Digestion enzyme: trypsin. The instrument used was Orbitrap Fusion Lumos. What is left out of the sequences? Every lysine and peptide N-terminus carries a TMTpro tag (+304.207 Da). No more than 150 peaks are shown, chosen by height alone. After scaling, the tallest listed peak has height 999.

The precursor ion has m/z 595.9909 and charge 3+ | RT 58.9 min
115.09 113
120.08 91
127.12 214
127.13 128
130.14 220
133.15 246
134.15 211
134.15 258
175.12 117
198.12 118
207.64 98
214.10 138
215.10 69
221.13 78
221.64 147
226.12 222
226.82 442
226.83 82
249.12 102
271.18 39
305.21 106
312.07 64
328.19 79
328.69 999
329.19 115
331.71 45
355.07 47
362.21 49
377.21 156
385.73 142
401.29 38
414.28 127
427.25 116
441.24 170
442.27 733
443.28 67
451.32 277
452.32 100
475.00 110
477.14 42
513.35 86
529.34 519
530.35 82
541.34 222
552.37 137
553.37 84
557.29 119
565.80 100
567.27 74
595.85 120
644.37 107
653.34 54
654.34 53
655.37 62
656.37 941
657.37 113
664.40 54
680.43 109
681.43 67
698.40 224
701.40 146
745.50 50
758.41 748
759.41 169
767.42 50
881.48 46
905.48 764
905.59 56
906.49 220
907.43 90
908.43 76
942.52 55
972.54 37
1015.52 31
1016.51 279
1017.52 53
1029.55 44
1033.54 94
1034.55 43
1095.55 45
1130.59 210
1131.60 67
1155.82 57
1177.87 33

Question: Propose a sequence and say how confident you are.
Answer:
1) HVDPQFGGDGALLR: 0.99

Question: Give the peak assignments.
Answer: [(120.08, "immonium F"), (127.12, "reporter"), (127.13, "reporter"), (130.14, "reporter"), (133.15, "reporter"), (134.15, "reporter"), (134.15, "reporter"), (175.12, "y1"), (198.12, "PQ-CO internal"), (215.10, "VD internal"), (221.64, "b1^2"), (226.12, "PQ internal"), (271.18, "b2^2"), (305.21, "cleaved tag"), (328.69, "b3^2"), (329.19, "b3^2 13C"), (377.21, "b4^2"), (401.29, "y3"), (414.28, "a1"), (441.24, "b5^2"), (442.27, "b1"), (443.28, "b1 13C"), (513.35, "a2"), (529.34, "y5"), (530.35, "y5 13C"), (541.34, "b2"), (557.29, "y11-NH3^2"), (565.80, "y11^2"), (644.37, "y6"), (656.37, "b3"), (657.37, "b3 13C"), (701.40, "y7"), (758.41, "y8"), (759.41, "y8 13C"), (881.48, "b5"), (905.48, "y9"), (906.49, "y9 13C"), (1016.51, "y10-NH3"), (1017.52, "y10-NH3 13C"), (1033.54, "y10"), (1130.59, "y11"), (1131.60, "y11 13C")]

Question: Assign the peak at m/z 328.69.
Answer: The ion observed at m/z 328.69 is b3^2. It represents the first 3 residues (HVD), charge 2+.

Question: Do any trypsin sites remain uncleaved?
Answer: There are none.

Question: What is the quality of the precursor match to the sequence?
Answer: The expected m/z is 595.9904, making the error +0.8 ppm.

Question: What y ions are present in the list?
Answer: y1, y3, y5, y6, y7, y8, y9, y10 and y11.